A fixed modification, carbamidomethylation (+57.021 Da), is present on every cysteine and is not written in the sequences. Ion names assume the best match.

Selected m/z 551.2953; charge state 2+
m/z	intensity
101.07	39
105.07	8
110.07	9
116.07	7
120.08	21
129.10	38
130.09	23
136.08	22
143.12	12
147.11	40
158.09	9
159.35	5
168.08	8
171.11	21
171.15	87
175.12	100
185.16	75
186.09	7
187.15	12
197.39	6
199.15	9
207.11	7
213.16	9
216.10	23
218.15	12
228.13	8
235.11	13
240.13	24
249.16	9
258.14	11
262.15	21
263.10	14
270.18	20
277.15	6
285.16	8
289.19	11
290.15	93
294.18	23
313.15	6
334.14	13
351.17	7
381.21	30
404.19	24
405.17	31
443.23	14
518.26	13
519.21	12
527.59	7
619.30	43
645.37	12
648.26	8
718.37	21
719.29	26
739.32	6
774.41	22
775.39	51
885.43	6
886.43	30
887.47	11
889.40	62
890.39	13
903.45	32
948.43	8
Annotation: 101.07 = Imm-Q; 158.09 = y1-17; 171.15 = a2; 175.12 = y1; 199.15 = b2; 240.13 = int. GVT-18; 258.14 = int. GVT; 285.16 = int. VQG; 290.15 = y2; 405.17 = y3; 443.23 = y8-18(2+); 518.26 = y4; 619.30 = y5; 718.37 = y6; 775.39 = y7; 886.43 = y8-17; 903.45 = y8
Putative peptide: VVQGVTIDDR
Estimated probability: 99%
Other contenders: none
Mods: none | Molecular formula: C46H80N14O17 | Error: -5.9 ppm | Intensity explained: 45% | Bonds covered: 8 of 9 | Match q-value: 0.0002 | Protein match: FK506-binding protein 4 (fkr-4, Q7SCN0) | Species: Neurospora crassa | Precursor neutral mass: 1100.576 Da | Stretches of unproven order: none

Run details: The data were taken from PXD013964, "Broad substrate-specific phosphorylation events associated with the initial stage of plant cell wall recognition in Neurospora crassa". Sample organism: Neurospora crassa. Experimental condition: strain: FGSC 2489; genotype: wild type; medium: Vogel's salts, pre-grown on 2% sucrose; treatment: D-galacturonic acid + L-rhamnose; dose: 1 mM each; time: 2 minute. The proteins were cleaved with trypsin. These spectra were measured on Q Exactive.